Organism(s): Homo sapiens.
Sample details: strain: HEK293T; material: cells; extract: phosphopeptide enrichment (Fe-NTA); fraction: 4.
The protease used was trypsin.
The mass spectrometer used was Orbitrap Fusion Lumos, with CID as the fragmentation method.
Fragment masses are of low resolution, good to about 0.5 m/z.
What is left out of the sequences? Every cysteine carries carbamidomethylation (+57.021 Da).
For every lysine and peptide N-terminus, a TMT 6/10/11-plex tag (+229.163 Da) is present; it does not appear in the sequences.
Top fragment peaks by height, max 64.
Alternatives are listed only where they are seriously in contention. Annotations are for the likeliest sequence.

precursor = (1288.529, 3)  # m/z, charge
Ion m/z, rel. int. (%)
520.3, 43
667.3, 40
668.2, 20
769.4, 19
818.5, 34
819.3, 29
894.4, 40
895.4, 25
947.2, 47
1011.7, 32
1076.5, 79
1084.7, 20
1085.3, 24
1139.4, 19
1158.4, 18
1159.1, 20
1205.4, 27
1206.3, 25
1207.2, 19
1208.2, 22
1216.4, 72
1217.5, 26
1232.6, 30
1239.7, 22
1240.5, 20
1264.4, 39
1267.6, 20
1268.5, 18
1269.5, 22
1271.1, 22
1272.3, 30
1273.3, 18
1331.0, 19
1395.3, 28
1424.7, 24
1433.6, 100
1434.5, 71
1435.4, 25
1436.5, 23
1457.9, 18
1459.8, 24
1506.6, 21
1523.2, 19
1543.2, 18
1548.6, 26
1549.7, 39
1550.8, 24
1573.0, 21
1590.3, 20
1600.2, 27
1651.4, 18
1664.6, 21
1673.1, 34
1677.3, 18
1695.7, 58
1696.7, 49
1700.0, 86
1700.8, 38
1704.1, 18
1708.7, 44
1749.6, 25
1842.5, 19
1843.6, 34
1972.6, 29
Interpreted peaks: y3 +GSK (520.3); y4 +F (667.3); y7 +GGL (894.4); y10 +EDE (1267.6); y12 +S[+79.9663]D (1549.7); y13 +D (1664.6); y15²⁺ +DI (947.2); y16²⁺ +E (1011.7); y17²⁺ +F (1085.3); y19²⁺ +DF (1216.4); b5 (818.5); b7 +EE (1076.5); b8 +E (1205.4); b10 +DI (1433.6); b11 +D (1548.6); b12 +F (1695.7); b26²⁺ (1673.1); b18-H2O²⁺ (1232.6); b25-H2O²⁺ (1590.3); y18²⁺ or b17²⁺ (1158.4); y4 isotope (668.2); y7 isotope (895.4); b8 isotope (1206.3); y10 isotope (1268.5); b10 isotope (1434.5); y12 isotope (1550.8); b12 isotope (1696.7)
Rank 1: DDNDEEEEDIDFFEDIDS[+79.9663]DEDEGGLFGSK
Estimated probability: 0.99
Mods: phosphorylation on S18
Explained intensity: 52%
Cleavages seen: 14 of 28
Source protein: U3 small nucleolar ribonucleoprotein protein MPP10 (MPHOSPH10, O00566)
Residues: 225-253